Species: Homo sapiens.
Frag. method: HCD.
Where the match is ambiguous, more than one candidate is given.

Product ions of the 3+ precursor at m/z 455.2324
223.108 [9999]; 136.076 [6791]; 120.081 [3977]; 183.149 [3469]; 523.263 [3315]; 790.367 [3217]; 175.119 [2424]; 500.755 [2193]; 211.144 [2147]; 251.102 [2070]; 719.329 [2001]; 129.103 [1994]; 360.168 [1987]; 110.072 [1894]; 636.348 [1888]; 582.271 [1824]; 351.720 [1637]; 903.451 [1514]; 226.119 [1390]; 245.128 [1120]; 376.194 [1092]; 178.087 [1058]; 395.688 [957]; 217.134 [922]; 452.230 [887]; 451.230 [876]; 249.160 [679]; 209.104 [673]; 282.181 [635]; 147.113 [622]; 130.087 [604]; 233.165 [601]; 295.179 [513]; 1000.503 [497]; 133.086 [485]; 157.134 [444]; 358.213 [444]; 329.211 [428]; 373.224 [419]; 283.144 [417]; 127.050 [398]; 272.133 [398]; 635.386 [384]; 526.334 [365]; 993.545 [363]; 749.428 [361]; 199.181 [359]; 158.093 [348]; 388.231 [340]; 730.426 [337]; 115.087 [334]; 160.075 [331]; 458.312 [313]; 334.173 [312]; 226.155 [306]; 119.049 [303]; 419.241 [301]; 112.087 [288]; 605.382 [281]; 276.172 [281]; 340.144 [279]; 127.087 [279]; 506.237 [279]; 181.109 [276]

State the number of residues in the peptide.
11 residues long.

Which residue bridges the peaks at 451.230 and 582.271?
Measured gap 131.041 versus residue mass 131.040: a match to methionine (M).

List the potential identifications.
SYLPLAHMFER
Reliability: confident, 99%
Alternative assignments: none

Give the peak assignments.
y1 175.119; y3 451.230; y3^2+ 226.119; y4 582.271; y5 719.329; y5^2+ 360.168; y6 790.367; y6^2+ 395.688; y7 903.451; y7^2+ 452.230; y8 1000.503; y8^2+ 500.755; y8^3+ 334.173; b2 251.102; y1-NH3 158.093; a2 223.108; AH-CO internal 181.109; LP-CO internal 183.149; AH internal 209.104; LP internal 211.144; PLA internal 282.181; AHM internal 340.144; PLAH internal 419.241; H immonium 110.072; R-NH3 immonium 112.087; F immonium 120.081; Y immonium 136.076